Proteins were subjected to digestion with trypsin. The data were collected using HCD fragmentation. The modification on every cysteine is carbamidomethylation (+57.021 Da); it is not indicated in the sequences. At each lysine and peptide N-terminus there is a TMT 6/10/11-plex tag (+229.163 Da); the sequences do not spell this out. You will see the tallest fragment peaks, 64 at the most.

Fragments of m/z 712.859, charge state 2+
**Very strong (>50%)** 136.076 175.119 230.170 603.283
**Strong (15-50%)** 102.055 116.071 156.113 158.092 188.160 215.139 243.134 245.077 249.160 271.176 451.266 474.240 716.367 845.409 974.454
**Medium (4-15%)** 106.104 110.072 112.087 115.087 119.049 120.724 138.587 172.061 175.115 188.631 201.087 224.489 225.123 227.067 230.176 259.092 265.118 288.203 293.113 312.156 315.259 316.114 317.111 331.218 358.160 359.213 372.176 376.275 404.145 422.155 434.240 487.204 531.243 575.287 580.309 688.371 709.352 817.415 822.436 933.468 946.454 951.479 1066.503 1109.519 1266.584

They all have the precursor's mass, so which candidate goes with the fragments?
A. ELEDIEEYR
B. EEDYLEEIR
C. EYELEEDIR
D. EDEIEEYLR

D
Per candidate, the matched b and y ions number 5 for A, 6 for B, 4 for C and 14 for D.

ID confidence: 99%
Peaks accounted for:
175.119 y1
288.203 y2
451.266 y3
580.309 y4
709.352 y5
822.436 y6
951.479 y7
1066.503 y8
359.213 b1
474.240 b2
603.283 b3
716.367 b4
845.409 b5
974.454 b6
158.092 y1-NH3
271.176 y2-NH3
434.240 y3-NH3
933.468 y7-H2O
331.218 a1
575.287 a3
688.371 a4
817.415 a5
946.454 a6
215.139 int. EI-CO
225.123 int. EI-H2O
227.067 int. DE-H2O
243.134 int. EI
245.077 int. DE
259.092 int. EE
265.118 int. EY-CO
293.113 int. EY
358.160 int. DEI
372.176 int. EIE
404.145 int. EEY-H2O
422.155 int. EEY
487.204 int. DEIE
102.055 imm E
112.087 imm R-NH3
136.076 imm Y
230.170 cleaved tag